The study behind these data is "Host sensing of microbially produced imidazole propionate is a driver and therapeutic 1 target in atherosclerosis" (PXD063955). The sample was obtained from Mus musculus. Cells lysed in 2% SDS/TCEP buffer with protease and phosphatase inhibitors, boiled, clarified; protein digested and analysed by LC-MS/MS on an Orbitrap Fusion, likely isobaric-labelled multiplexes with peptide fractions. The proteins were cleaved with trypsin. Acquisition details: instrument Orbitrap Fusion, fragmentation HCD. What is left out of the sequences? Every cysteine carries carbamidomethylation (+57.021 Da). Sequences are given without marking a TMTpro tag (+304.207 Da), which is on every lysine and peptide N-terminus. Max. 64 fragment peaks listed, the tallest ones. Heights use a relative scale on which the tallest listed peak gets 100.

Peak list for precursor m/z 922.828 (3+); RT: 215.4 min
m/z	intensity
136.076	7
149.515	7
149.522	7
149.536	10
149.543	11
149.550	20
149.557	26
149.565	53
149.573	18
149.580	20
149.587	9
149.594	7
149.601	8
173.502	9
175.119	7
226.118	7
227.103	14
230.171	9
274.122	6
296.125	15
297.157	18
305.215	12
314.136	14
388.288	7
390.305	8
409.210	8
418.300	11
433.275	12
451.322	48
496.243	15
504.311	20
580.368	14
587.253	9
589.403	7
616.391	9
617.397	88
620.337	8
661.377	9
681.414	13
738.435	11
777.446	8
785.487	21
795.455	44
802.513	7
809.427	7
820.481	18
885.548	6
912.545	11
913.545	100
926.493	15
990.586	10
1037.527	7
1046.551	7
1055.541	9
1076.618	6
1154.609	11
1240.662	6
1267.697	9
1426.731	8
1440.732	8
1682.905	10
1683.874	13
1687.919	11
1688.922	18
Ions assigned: b6+ 913.545, b3+ 617.397, y1+ 451.322, y5+ 795.455, b5+ 785.487, b2+ 504.311, internal-PAQ 297.157, internal-PES-H2O 296.125, y6+ 926.493, internal-PE 227.103, y2+ 580.368, internal-PES 314.136, y3+ 681.414, b1+ 433.275, cleaved tag 305.215, y4+ 738.435, y8+ 1154.609, y7+ 1055.541, internal-PESLC 587.253, y9+ 1267.697, y5-H2O+ 777.446, y7-H2O+ 1037.527, a3+ 589.403, internal-QP 226.118, internal-LC 274.122, a6+ 885.548
Putative peptide: QALPAQPESLCIVEMGGTEK (prob. 99%)
Modifications: only the fixed ones | Monoisotopic mass: 2765.4589 Da | Share of listed intensity explained: 55% | Bond coverage: 14 of 19 | Peptide ends: one end was not made by the enzyme | Residues the ladder does not order: P4-A5, P7-C11